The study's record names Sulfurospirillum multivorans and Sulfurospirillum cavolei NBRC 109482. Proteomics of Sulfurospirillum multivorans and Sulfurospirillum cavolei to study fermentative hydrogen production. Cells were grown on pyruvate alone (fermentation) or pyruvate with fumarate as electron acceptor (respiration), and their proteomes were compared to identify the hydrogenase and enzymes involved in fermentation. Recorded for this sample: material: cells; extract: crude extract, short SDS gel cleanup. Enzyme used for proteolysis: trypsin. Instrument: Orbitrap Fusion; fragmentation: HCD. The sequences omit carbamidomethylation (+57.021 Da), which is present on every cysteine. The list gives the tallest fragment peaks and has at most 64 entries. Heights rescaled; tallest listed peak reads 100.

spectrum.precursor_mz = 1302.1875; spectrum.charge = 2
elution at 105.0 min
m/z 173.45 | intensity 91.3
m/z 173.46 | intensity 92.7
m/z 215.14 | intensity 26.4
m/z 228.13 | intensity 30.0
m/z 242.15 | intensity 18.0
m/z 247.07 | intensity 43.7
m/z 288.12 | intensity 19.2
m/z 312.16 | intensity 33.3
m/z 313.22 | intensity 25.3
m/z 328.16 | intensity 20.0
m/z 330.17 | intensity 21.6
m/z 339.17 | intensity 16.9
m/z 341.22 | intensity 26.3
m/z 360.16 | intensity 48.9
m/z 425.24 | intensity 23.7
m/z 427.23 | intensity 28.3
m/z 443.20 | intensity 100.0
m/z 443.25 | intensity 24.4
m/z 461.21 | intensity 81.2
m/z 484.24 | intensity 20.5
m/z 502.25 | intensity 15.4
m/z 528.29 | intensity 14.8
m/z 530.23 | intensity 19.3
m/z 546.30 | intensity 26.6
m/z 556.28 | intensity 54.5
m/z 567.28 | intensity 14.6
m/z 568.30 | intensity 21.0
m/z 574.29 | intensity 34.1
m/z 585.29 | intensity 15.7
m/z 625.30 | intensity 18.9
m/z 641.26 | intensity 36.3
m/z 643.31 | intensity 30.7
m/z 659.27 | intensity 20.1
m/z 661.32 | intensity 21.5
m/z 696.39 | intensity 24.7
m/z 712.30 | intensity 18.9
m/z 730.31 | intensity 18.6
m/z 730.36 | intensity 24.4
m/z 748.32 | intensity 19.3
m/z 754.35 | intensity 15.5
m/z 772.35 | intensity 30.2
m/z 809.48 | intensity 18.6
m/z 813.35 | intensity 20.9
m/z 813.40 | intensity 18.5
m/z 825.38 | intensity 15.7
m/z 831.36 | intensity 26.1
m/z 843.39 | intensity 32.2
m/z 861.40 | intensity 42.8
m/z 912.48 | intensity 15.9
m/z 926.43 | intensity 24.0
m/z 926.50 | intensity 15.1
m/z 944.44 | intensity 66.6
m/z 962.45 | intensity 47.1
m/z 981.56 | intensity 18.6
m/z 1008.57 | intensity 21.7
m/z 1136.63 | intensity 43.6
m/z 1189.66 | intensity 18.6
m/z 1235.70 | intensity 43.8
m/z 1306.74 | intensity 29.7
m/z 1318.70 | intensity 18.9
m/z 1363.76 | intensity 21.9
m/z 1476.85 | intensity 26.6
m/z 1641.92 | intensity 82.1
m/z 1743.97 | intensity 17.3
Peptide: MDLTLSEATPILEDKIAQQVAGLF
Confidence: 90%
Alternative assignments: none in contention
Molecular formula: C116H191N27O38S | Monoisotopic mass: 2602.3564 Da | Error: +1.6 ppm | Share of listed intensity explained: 55% | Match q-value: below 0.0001 | From protein: TraT complement resistance protein (SMUL_0356, A0AA86ALC8) | Residues the ladder does not order: M1-D2, E7-A8, P10-L12, D14-F24
Assignments: y11 = 1189.66 | y12 = 1318.70 | y15 = 1641.92 | b2 = 247.07 | b3 = 360.16 | b4 = 461.21 | b5 = 574.29 | b6 = 661.32 | b8 = 861.40 | b9 = 962.45 | b4-H2O = 443.20 | b5-H2O = 556.28 | b6-H2O = 643.31 | b7-H2O = 772.35 | b8-H2O = 843.39 | b9-H2O = 944.44 | b17-H2O(2+) = 912.48 | a5 = 546.30 | internal VAG = 228.13 | internal AGL = 242.15 | internal SEA = 288.12 | internal DLT-H2O = 312.16 | internal KIA = 313.22 | internal AQQ = 328.16 | internal DLT = 330.17 | internal VAGL = 341.22 | internal AQQV = 427.23 | internal DLTL = 443.25 | internal PILED = 568.30 | internal PILEDK = 696.39